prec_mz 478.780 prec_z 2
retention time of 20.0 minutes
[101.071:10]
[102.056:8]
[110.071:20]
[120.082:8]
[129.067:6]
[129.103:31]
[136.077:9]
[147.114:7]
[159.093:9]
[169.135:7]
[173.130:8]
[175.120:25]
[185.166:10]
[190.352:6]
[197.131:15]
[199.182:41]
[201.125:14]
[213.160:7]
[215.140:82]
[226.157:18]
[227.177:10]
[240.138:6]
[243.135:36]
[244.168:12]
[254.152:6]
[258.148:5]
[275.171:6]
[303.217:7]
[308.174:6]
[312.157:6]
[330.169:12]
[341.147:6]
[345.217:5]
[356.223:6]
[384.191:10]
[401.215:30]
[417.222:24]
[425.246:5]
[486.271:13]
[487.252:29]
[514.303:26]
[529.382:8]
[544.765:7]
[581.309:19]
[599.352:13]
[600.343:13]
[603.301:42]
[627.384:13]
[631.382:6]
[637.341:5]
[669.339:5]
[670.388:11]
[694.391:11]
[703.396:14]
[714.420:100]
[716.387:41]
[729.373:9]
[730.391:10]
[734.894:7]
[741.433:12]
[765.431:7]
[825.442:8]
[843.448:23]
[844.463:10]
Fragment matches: 175.120 y1+ +R | 401.215 y3+ +PE | 514.303 y4+ +L | 627.384 y5+ +I | 714.420 y6+ +S | 843.448 y7+ +E | 243.135 b2+ +LE | 330.169 b3+ +S | 384.191 y3-NH3+ | 825.442 y7-H2O+ | 312.157 b3-H2O+ | 425.246 b4-H2O+ | 215.140 a2+ | 102.056 Imm-E
Shortlist:
1) LESILPER 90%
Mods: none
Chemical formula: C42H73N11O14
Monoisotopic mass: 955.5338 Da
Cleavages seen: 6 of 7
From protein: GTP cyclohydrolase 1 type 2 homolog (DEACI_4038, A0A8S0Y4T4)
Location: 209-216
Species: Acididesulfobacillus acetoxydans
Order taken from the database: P6-E7
Probably co-isolated: RSLELAAIYDRK, charge 3, m/z 478.94; its peaks: 147.114 y1+ | 303.217 y2+ | 486.271 b4+ | 581.309 y4+ | 599.352 b5+ | 670.388 b6+ | 694.391 y5+ | 741.433 b7+ | 765.431 y6+

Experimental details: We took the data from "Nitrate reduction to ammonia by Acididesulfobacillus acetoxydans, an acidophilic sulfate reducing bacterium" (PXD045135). Sample species: Acididesulfobacillus acetoxydans. Protease for the digest: trypsin. MS2 spectra: HCD, acquired on Orbitrap Exploris 480.